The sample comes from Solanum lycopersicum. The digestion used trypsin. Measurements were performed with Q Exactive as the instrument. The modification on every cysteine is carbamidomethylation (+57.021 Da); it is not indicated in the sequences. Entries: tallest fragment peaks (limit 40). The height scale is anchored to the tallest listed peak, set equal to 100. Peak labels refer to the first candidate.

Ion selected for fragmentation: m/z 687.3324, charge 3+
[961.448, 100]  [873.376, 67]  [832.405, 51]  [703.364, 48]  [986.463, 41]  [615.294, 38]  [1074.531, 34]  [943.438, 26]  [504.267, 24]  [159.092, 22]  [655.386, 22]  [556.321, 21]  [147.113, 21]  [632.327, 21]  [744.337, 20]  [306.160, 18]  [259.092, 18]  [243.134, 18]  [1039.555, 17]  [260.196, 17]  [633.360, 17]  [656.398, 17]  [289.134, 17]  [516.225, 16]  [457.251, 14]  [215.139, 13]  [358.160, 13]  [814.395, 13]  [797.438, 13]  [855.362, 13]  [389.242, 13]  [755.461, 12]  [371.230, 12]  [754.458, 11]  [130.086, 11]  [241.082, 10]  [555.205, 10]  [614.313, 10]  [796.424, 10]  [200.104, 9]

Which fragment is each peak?
130.086 y1-NH3
147.113 y1
200.104 int(AQ)
215.139 int(EL-CO)
241.082 int(EE-H2O)
243.134 int(EL)
259.092 int(EE)
260.196 y2
358.160 int(VEE)
371.230 y3-H2O
389.242 y3
504.267 y4
516.225 b5
614.313 y5-H2O
615.294 b6
632.327 y5
703.364 y6
744.337 b7
814.395 y7-H2O
832.405 y7
855.362 b8-H2O
873.376 b8
943.438 y8-H2O
961.448 y8
986.463 b9
1074.531 y9

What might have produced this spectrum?
LGCGQVEELIEEAQDELK (99%)
Likely interfering peptide: AGELTAAELDSLMVVVANPR (3+, m/z 686.03): y4 457.251, y5 556.321, y6 655.386, y7 754.458